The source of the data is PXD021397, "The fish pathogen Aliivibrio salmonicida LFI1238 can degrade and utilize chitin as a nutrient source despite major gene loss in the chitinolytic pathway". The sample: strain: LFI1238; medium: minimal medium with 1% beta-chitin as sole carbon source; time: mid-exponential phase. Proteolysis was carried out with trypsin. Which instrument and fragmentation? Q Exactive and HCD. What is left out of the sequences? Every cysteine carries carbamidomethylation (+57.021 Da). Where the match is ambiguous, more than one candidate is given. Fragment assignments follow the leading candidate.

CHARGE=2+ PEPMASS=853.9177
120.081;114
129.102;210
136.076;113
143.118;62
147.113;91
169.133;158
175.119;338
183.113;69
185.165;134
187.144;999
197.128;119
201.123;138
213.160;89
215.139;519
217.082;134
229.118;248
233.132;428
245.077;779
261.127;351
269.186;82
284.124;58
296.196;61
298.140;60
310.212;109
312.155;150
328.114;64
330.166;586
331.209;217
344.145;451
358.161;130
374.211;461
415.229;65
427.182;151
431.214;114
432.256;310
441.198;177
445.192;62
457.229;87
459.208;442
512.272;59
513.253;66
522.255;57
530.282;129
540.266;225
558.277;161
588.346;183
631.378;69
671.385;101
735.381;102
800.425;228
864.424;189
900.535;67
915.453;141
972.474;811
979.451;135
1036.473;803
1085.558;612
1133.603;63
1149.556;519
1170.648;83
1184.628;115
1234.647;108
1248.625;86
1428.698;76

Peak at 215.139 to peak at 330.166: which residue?
The spacing comes out at 115.027. That corresponds to aspartate (D), residue mass 115.027.

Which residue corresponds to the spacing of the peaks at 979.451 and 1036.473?
The gap comes to 57.022. The residue that fits is glycine (G), residue mass 57.021.

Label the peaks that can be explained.
y1 at 175.119; y3 at 331.209; y4 at 432.256; y6 at 588.346; y7 at 735.381; y8 at 864.424; y9 at 979.451; y10 at 1036.473; y11 at 1149.556; y12 at 1248.625; b2 at 215.139; b3 at 330.166; b4 at 459.208; b5 at 558.277; y4-17 at 415.229; y7-64 at 671.385; y8-64 at 800.425; y9-64 at 915.453; y10-64 at 972.474; y11-64 at 1085.558; y12-64 at 1184.628; y14-64 at 1428.698; b2-18 at 197.128; b3-18 at 312.155; b4-18 at 441.198; b5-18 at 540.266; a2 at 187.144; a4 at 431.214; a5 at 530.282; int VT-18 at 183.113; int VL-28 at 185.165; int VT at 201.123; int VL at 213.160; int DE-28 at 217.082; int LD at 229.118; int DE at 245.077; int DEV at 344.145; int LDE at 358.161; int LDEV at 457.229

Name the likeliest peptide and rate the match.
* TLDEVLGDEM(ox)GVTGVR (0.99)

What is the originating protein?
Thioredoxin reductase (trxB, B6ENM9), residues 207 to 222.

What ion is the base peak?
m/z 187.144 is a2: the first 2 residues (TL), charge 1+, minus CO.

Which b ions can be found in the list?
b2, b3, b4 and b5.

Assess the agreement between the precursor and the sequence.
Referenced to the computed m/z of 853.9169, the error is +0.9 ppm.